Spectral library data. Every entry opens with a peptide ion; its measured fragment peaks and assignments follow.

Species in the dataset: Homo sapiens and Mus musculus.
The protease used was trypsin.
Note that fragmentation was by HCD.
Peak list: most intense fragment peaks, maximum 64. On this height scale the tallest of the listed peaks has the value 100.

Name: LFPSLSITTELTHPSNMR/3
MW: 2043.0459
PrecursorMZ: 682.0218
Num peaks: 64
110.071 55 imm H
120.081 82 imm F
129.102 37
130.086 34
136.076 36
141.102 31
147.113 26
157.097 29
169.097 39
171.149 100
173.128 16
185.092 38
187.143 15
199.144 35
215.139 18
228.133 18
233.164 55 a2
261.160 20 b2
385.207 15 internal PSLS
595.307 45 y16+++
604.287 72 y5
643.811 34 y11++
658.331 14
675.376 24
700.356 16 y12++
721.836 15
732.406 16
741.347 29 y6
743.862 59 y13++
744.373 16
745.089 22
762.843 24
763.100 18
763.588 16
774.701 15
784.357 16
790.365 19
790.603 25
790.856 19
794.609 18
795.107 21
800.065 18
800.417 41 y14++
822.378 21
822.630 19
842.398 29 y7
843.381 15
843.927 34 y15++
883.938 15 y16-NH3++
892.457 23 y16++
892.952 28 y16++ isotope
927.473 15
938.464 16 y8-NH3
938.948 15
955.476 16 y8
965.990 14 y17++
1003.477 16
1003.982 23
1077.501 22
1084.500 17 y9
1161.551 21
1185.558 21 y10
1286.610 27 y11
1287.631 14
Confidence: almost certain, 99%

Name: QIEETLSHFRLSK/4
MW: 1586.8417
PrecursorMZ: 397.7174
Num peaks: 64
110.071 21 imm H
129.066 28
129.102 15 y1-H2O
130.087 7 y1-NH3
147.113 12 y1
169.134 6
187.144 20 internal TL-CO
195.077 8
196.144 16
197.106 7
197.128 95 internal TL-H2O
208.071 4
213.087 10 internal ET-H2O
214.154 11 a2
215.139 7 internal TL
224.140 9 b2-H2O
225.098 23 internal SH
225.124 7 b2-NH3
231.098 7 internal ET
234.145 5 y2
241.081 11 internal EE-H2O
259.092 4 internal EE
324.117 4
325.703 6 y5++
329.865 5 y8+++
330.189 8
342.132 7
353.181 13 b3-H2O
363.545 7 y9+++
373.701 8
388.963 8
393.214 7 precursor-H2O++++
393.465 5 precursor-NH3++++
394.232 49 y6++
400.557 16
420.232 8
428.745 9 y7-H2O++
429.241 10
431.559 4
437.573 12
437.747 100 y7++
437.901 9
443.572 13
481.258 6
482.226 17 b4-H2O
485.782 5 y8-NH3++
494.290 42 y8++
503.331 7 y4
522.301 7
535.811 8 y9-H2O++
536.305 5 y9-NH3++
544.813 24 y9++
565.263 11
583.276 12 b5-H2O
600.328 7 y10-H2O++
600.822 11 y10-NH3++
609.335 7 y10++
633.373 5 y5-NH3
650.398 38 y5
673.859 6 y11++
728.387 5
746.397 8
787.456 7 y6
874.487 18 y7
Confidence: almost certain, 99%

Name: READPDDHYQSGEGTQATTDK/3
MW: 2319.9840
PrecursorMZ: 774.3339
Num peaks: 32
110.071 71 imm H
118.823 13
121.955 15
130.086 14 y1-NH3
130.388 14
136.076 23 imm Y
147.113 21 y1
169.048 15
262.139 29 y2
454.696 30
464.234 14 y4
468.694 62 b8++
472.215 100 b4
550.228 40 b9++
614.251 33 b10++
684.300 32 b6
750.805 19 b13++
761.839 21 y14++
768.333 18 precursor-H2O+++
768.660 58 precursor-NH3+++
799.320 82 b7
821.397 19 y8
894.352 17
925.399 46 y17++
929.388 18 b17++
936.386 24 b8
1007.455 23 y10
1094.494 58 y11
1205.523 20 y12-NH3
1222.552 26 y12
1223.598 16
1385.609 16 y13
Confidence: almost certain, 99%

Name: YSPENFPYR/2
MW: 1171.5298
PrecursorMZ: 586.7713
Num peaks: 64
110.071 42
120.081 39 imm F
129.066 24
129.102 81
130.086 28
136.076 100 imm Y
147.076 13
147.113 42
155.082 12
171.149 79
175.119 45 y1
178.086 12
185.165 14
187.145 13
199.108 35
199.143 32
199.180 17
201.123 22
203.102 20
204.135 12
212.104 14
213.160 14
215.138 21
218.059 21
223.107 29 a2
227.102 43
229.119 13
231.097 17
240.099 30
240.135 12
242.150 13
244.163 16
251.103 12 b2
258.109 20
286.141 17
304.096 24
314.173 21
319.161 15
339.167 13
373.208 63
385.212 14
435.236 26 y3
461.725 66 y7++
577.309 21
582.303 17 y4
627.358 69
639.250 17
674.346 40
696.349 54 y5
709.441 38
710.435 16
755.418 18
787.433 25
788.430 38
811.362 12
814.473 29
825.388 45 y6
833.420 12
858.460 16
887.499 12
922.442 80 y7
929.475 12
940.408 18
973.492 60
Confidence: almost certain, 99%